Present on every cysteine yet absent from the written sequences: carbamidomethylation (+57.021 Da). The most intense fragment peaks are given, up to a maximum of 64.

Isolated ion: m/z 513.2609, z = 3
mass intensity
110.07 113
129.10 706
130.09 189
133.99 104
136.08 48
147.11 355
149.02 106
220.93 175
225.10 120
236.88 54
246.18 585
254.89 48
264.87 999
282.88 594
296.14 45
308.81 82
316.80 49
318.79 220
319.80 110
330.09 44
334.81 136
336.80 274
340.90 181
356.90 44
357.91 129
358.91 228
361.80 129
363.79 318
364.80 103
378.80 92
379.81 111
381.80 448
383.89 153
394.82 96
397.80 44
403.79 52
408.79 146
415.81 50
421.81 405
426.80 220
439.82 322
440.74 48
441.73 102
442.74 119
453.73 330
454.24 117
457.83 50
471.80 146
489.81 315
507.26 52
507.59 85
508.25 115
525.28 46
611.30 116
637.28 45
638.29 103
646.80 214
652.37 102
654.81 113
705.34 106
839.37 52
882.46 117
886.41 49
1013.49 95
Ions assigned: 129.10 [y1-H2O] | 246.18 [y2] | 147.11 [y1] | 646.80 [b11(2+)] | 130.09 [y1-NH3] | 454.24 [b4] | 882.46 [y7] | 611.30 [y10(2+)] | 508.25 [b5-NH3] | 654.81 [y11(2+)] | 110.07 [Imm-H] | 705.34 [y12(2+)] | 638.29 [b11-NH3(2+)] | 441.73 [y7(2+)] | 652.37 [y5] | 1013.49 [y8] | 507.59 [prec-NH3(3+)] | 507.26 [y8(2+)] | 886.41 [b8] | 136.08 [Imm-Y] | 525.28 [b5] | 296.14 [internal-SHA]
Candidate: KTSHAMTEKYDVK (prob. 99%)
Modifications: none | Elemental formula: C66H108N18O22S | Calculated monoisotopic mass: 1536.7606 Da | Error: +0.2 ppm | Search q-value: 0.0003 | Measured neutral mass: 1536.761 Da | Stretches of unproven order: T7-E8, K9-D11

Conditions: Species listed for the study: Leishmania tarentolae and Trypanosoma cruzi strain CL Brener. The protease here was trypsin. Measurements were performed with Q Exactive as the instrument.